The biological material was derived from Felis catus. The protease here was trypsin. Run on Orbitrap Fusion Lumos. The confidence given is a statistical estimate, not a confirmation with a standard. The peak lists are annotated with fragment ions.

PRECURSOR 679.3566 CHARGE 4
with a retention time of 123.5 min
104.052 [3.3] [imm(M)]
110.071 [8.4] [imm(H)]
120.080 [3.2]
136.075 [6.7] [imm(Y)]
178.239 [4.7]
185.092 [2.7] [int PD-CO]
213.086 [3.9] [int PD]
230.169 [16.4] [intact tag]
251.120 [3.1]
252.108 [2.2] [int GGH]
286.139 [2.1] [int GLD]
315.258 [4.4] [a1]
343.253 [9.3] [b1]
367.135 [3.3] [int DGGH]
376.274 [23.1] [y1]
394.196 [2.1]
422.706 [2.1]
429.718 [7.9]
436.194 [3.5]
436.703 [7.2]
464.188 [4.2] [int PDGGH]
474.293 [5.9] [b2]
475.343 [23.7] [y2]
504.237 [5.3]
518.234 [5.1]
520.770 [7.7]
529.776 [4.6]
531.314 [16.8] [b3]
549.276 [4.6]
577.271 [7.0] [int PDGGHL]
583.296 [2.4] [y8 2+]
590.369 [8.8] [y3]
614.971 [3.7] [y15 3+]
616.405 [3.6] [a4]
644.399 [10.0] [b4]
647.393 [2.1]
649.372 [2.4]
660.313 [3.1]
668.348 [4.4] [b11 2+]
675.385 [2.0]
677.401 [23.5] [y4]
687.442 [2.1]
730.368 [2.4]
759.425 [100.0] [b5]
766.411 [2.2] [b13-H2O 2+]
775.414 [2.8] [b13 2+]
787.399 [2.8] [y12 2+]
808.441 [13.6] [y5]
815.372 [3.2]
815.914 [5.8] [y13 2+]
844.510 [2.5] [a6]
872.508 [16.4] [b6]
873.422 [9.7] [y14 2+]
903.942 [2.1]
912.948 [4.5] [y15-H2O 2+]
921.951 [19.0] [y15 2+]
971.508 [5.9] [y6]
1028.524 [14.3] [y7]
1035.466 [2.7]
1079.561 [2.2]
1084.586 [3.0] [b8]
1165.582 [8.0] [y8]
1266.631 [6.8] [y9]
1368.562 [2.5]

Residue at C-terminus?
Lysine (K).

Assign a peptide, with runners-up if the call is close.
(+229.16)-IMGLDLPDGGHLTHGYMSDVK(+229.16) (99%)